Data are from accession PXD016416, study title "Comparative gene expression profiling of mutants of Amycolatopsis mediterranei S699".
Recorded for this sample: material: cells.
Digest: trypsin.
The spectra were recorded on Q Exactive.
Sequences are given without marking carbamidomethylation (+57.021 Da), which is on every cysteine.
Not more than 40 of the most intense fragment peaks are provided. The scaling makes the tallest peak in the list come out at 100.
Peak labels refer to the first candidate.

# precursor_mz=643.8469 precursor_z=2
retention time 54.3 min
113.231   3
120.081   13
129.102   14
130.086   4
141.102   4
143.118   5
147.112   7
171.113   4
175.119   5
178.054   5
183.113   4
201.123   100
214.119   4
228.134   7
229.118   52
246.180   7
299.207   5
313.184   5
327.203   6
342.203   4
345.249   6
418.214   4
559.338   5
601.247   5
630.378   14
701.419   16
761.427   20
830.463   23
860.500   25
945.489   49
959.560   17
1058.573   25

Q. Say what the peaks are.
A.
y1-H2O	129.102
y1-NH3	130.086
y1	147.112
a2	201.123
b2	229.118
y2	246.180
b3	342.203
y3	345.249
y5	559.338
y6	630.378
y7	701.419
y8	830.463
y9	945.489
y10	1058.573

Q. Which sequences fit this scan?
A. DIIDEAADVVVK
Estimated confidence: confident

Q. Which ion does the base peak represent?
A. That peak, m/z 201.123, is a2: the first 2 residues (DI), charge 1+, minus CO.

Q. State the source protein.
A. Succinate--CoA ligase [ADP-forming] subunit beta (sucC, A0A9R0NRH5), residues 164 to 175.

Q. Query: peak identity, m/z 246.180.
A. m/z: 246.180 | Ion: y2 | Description: the last 2 residues (VK), charge 1+